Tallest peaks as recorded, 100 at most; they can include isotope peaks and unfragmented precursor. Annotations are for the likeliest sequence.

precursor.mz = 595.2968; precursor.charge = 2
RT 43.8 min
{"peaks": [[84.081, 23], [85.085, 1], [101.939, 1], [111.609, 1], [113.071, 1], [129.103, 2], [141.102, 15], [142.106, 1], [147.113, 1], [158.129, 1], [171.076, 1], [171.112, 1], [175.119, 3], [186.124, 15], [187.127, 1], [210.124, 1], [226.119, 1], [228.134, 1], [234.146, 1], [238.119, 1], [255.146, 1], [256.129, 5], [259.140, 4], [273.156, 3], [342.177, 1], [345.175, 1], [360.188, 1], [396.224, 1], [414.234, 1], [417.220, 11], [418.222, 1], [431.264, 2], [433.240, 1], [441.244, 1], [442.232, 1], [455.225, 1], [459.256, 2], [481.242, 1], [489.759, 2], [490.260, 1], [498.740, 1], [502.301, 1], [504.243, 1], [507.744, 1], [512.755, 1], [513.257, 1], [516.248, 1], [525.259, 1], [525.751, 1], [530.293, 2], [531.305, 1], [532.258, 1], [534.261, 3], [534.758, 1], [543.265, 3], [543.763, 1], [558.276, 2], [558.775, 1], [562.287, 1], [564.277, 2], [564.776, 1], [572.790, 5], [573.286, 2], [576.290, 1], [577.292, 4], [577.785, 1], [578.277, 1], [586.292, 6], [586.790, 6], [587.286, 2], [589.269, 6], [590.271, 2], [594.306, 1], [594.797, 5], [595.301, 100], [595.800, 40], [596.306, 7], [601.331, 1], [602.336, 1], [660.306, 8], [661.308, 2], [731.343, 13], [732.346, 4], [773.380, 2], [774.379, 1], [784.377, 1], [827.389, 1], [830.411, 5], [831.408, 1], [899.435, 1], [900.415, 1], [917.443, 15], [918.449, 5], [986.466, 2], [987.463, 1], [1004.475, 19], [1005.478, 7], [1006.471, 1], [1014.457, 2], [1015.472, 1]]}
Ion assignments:
175.119,y1+
417.220,y4+
589.269,y6+
660.306,y7+
731.343,y8+
917.443,y10+
1004.475,y11+
273.156,b2+
360.188,b3+
459.256,b4+
530.293,b5+
601.331,b6+
773.380,b8+
899.435,y10-H2O+
900.415,y10-NH3+
986.466,y11-H2O+
255.146,b2-H2O+
256.129,b2-NH3+
342.177,b3-H2O+
441.244,b4-H2O+
442.232,b4-NH3+
158.129,a1+
431.264,a4+
502.301,a5+
586.292,precursor-H2O++
595.301,precursor++
171.112,internal VA
345.175,internal SSVA
418.222,y4+ 13C
586.790,precursor-H2O++ 13C
590.271,y6+ 13C
595.800,precursor++ 13C
596.306,precursor++ 13C2
602.336,b6+ 13C
661.308,y7+ 13C
732.346,y8+ 13C
774.379,b8+ 13C
918.449,y10+ 13C
987.463,y11-H2O+ 13C
1005.478,y11+ 13C
Assignment: K[Carbamidomethyl]SSVAAGDGANR
ID confidence: 60%
Could also be: [Carbamidomethyl]-KSSVAAGDGANR (30%)

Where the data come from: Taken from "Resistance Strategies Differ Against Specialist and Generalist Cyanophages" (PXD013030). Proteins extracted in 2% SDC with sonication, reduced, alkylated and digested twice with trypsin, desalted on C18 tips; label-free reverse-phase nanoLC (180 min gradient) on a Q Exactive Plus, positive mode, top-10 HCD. Conditions of this sample: organism: Synechococcus; treatment: cyanophage infection. Proteins were subjected to digestion with trypsin. Spectra were acquired by HCD fragmentation.